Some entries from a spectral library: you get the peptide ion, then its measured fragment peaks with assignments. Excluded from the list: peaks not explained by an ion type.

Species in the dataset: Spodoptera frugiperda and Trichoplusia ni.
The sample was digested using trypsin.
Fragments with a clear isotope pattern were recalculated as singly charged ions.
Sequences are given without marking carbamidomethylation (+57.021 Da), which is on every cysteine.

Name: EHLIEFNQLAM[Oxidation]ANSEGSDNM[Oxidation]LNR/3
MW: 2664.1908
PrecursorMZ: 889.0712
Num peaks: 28
110.072 38 immonium H
120.081 65 immonium F
175.119 67 y(1)
219.080 43 int AM[Oxidation]
249.099 48 b(2)-H2O
267.110 82 b(2)
289.162 34 y(2)
332.164 57 y(5)++
362.183 42 b(3)-H2O
380.193 100 b(3)
493.280 32 b(4)
506.249 34 b(8)++
599.327 44 y(5)-CH4SO
604.310 28 b(5)-H2O
622.321 52 b(5)
769.394 32 b(6)
858.407 80 y(8)-CH4SO
883.433 47 b(7)
922.408 68 y(8)
987.451 31 y(9)-CH4SO
994.475 56 b(8)-NH3
1011.490 91 b(8)
1074.482 44 y(10)-CH4SO
1124.577 27 b(9)
1138.478 36 y(10)
1188.524 33 y(11)-CH4SO
1252.527 27 y(11)
1259.560 29 y(12)-CH4SO
Estimated probability: 0.99

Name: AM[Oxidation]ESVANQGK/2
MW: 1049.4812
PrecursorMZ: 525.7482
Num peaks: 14
129.102 52 y(1)-H2O
155.081 80 b(2)-CH4SO
204.134 19 y(2)
219.080 100 b(2)
284.125 17 b(3)-CH4SO
315.166 25 y(3)-NH3
332.192 45 y(3)
429.208 13 y(4)-NH3
446.234 30 y(4)
500.247 22 y(5)-NH3
517.272 84 y(5)
616.340 60 y(6)
703.370 45 y(7)
832.416 82 y(8)
Estimated probability: 0.99

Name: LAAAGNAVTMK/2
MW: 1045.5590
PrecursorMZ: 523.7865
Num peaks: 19
115.087 23 int AA-CO
129.066 13 int AG
129.102 44 y(1)-H2O
130.087 10 y(1)-NH3
143.082 20 int AA
147.113 25 y(1)
157.134 92 a(2)
185.129 100 b(2)
243.109 19 int AGN
256.165 33 b(3)
278.153 11 y(2)
314.147 12 int AAGN
379.201 44 y(3)
478.269 14 y(4)
549.308 9 y(5)
720.370 39 y(7)
791.408 30 y(8)
862.445 38 y(9)
933.483 18 y(10)
Estimated probability: 0.99